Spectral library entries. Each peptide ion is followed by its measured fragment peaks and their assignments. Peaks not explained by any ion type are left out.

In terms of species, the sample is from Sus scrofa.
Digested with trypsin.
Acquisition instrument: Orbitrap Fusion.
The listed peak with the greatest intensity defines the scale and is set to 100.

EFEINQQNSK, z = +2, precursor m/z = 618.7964
(120.081,7) imm. F
(129.102,3) y1-H2O
(147.112,4) y1
(215.139,4) int. EI-CO
(225.123,2) int. EI-H2O
(228.134,2) int. IN
(234.145,8) y2
(243.109,4) int. NQ
(243.134,3) int. EI
(249.123,47) a2
(259.108,26) b2-H2O
(277.118,17) b2
(331.162,3) y3-NH3
(348.188,16) y3
(356.194,2) int. INQ
(359.678,2) y6++
(371.167,3) int. NQQ
(388.151,29) b3-H2O
(406.162,18) b3
(407.707,2) y7-NH3++
(416.220,3) y7++
(458.236,5) y4-H2O
(459.221,10) y4-NH3
(476.247,15) y4
(501.235,4) b4-H2O
(554.276,2) y9++
(586.295,4) y5-H2O
(587.280,15) y5-NH3
(604.305,18) y5
(615.280,2) b5-H2O
(700.338,2) y6-H2O
(701.322,23) y6-NH3
(718.349,100) y6
(743.336,3) b6-H2O
(814.404,8) y7-NH3
(831.432,45) y7
(942.463,6) y8-H2O
(943.451,5) y8-NH3
(960.474,37) y8
Confidence: high, 99%

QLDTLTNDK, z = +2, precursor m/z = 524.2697
(101.071,3) a1
(129.102,7) y1-H2O
(130.086,4) y1-NH3
(147.113,9) y1
(187.144,3) int. TL-CO
(189.087,6) int. DT-CO
(197.129,23) int. TL-H2O
(199.072,2) int. DT-H2O
(214.155,19) a2
(215.139,4) int. TL
(217.082,5) int. DT
(224.139,7) b2-H2O
(225.123,8) b2-NH3
(242.150,4) b2
(262.140,8) y2
(331.125,2) int. TND
(339.167,5) b3-H2O
(340.151,7) b3-NH3
(359.158,3) y3-NH3
(376.184,13) y3
(394.694,6) y7-H2O++
(440.215,3) b4-H2O
(441.199,16) b4-NH3
(459.219,2) y4-H2O
(460.202,4) y4-NH3
(477.231,46) y4
(515.265,100) precursor-H2O++
(553.301,3) b5-H2O
(572.304,3) y5-H2O
(590.316,31) y5
(673.351,2) y6-H2O
(691.363,19) y6
(768.388,2) b7-H2O
(788.377,4) y7-H2O
(806.390,40) y7
(883.417,5) b8-H2O
(919.473,4) y8
Confidence: high, 99%

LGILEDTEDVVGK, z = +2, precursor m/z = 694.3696
(129.102,5) y1-H2O
(143.118,5) a2
(147.112,4) y1
(171.112,9) b2
(186.124,4) y2-H2O
(187.108,2) y2-NH3
(199.180,11) int. IL-CO
(204.134,23) y2
(215.139,5) int. LE-CO
(227.175,6) int. IL
(243.134,6) int. LE
(256.203,4) a3
(284.197,50) b3
(303.203,16) y3
(369.286,12) a4
(385.246,2) y4-NH3
(397.281,6) b4
(402.271,7) y4
(413.240,9) int. GILE
(445.196,3) int. TEDV
(461.153,3) int. DTED
(498.329,3) a5
(517.298,8) y5
(526.326,3) b5
(543.772,4) y10-H2O++
(544.267,2) y10-NH3++
(552.776,7) y10++
(609.320,3) y11++
(646.342,7) y6
(685.365,4) precursor-H2O++
(747.389,21) y7
(844.406,2) y8-H2O
(862.415,57) y8
(973.445,15) y9-H2O
(991.457,100) y9
(1086.541,4) y10-H2O
(1104.542,84) y10
(1217.615,3) y11
(1274.651,12) y12
Confidence: high, 99%

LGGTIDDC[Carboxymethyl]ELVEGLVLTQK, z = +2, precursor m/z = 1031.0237
(229.118,37) int. ID
(311.174,44) b4-H2O
(489.309,80) y4
(588.380,44) y5
(758.480,84) y7
(887.519,98) y8
(986.584,92) y9
(1099.672,52) y10
(1228.712,52) y11
(1389.733,43) y12
(1504.751,61) y13
(1619.785,100) y14
Confidence: high, 99%

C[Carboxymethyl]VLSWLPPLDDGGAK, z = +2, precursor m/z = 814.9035
(159.091,2) imm. W
(201.123,2) y2-NH3
(233.094,9) a2
(261.090,11) b2
(274.118,3) int. SW
(369.192,5) int. LSW-H2O
(374.173,7) b3
(387.204,3) int. LSW
(435.218,3) y9++
(443.196,7) b4-H2O
(447.221,2) y5
(461.207,5) b4
(538.251,3) int. PPLDD
(629.275,8) b5-H2O
(647.289,4) b5
(742.355,7) b6-H2O
(772.385,5) y8
(851.427,7) y9-H2O
(869.435,100) y9
(982.520,19) y10
(1168.598,6) y11
(1255.628,7) y12
Confidence: high, 99%